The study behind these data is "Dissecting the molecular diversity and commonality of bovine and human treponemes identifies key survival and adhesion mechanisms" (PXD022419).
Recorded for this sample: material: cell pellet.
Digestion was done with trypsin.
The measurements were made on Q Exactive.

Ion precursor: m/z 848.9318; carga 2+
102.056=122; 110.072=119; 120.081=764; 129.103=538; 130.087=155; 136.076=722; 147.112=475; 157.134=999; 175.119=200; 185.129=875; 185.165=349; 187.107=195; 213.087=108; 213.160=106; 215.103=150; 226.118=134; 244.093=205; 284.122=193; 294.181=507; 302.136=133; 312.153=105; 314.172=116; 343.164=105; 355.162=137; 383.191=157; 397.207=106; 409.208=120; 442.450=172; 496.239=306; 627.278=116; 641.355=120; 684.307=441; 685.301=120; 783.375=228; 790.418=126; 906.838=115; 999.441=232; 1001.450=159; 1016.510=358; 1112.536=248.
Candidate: ALVDSVLSEVGMSDFK
How sure: 0.99
Lower-ranked matches: none found
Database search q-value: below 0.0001 | Observed mass: 1695.849 Da
Matched peaks: 157.134 = a2; 185.129 = b2; 120.081 = immonium F; 129.103 = y1-H2O; 294.181 = y2; 147.112 = y1; 684.307 = y6; 185.165 = int LV-CO; 496.239 = y4; 1112.536 = y10; 999.441 = y9; 783.375 = y7; 187.107 = int SV; 284.122 = int VDS-H2O; 130.087 = y1-NH3; 215.103 = int VD; 302.136 = int VDS; 102.056 = immonium E; 409.208 = y3; 627.278 = y5; 213.160 = int LV